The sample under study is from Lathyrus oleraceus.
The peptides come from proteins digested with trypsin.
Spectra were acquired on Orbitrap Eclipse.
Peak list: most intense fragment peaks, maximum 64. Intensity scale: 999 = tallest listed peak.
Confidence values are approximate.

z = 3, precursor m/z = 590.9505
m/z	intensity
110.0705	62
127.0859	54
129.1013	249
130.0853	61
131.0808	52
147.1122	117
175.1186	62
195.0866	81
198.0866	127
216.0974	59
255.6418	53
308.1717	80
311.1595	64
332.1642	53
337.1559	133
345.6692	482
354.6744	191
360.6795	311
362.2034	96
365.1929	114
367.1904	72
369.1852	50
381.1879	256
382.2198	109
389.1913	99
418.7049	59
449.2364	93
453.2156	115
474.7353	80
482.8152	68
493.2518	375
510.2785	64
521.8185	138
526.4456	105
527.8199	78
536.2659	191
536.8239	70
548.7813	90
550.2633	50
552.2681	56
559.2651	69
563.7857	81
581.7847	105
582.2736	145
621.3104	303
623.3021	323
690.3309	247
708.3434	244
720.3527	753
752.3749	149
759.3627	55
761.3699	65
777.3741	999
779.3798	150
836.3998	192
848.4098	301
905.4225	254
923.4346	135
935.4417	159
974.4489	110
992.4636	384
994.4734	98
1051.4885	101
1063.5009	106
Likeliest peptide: HGLGQQSAGSAGPSSSSGAK
Match probability: 0.99
Molecular formula: C70H115N25O29 | Bond coverage: 16 of 19 | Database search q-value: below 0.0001 | Neutral mass: 1769.830 Da
Marked peaks:
110.0705 immonium H
129.1013 y1-H2O
130.0853 y1-NH3
147.1122 y1
195.0866 b2
198.0866 int QS-H2O
216.0974 int QS
308.1717 b3
311.1595 b6^2
345.6692 b7-H2O^2
354.6744 b7^2
360.6795 y8^2
362.2034 y4
365.1929 b4
381.1879 b8-H2O^2
389.1913 y9^2
418.7049 b9^2
449.2364 y5
453.2156 b10-H2O^2
493.2518 b5
536.2659 y6
621.3104 b6
623.3021 y7
690.3309 b7-H2O
708.3434 b7
720.3527 y8
759.3627 y9-H2O
761.3699 b8-H2O
777.3741 y9
779.3798 b8
836.3998 b9
848.4098 y10
905.4225 b10-H2O
923.4346 b10
935.4417 y11
974.4489 y12-H2O
992.4636 y12
994.4734 b11
1051.4885 b12
1063.5009 y13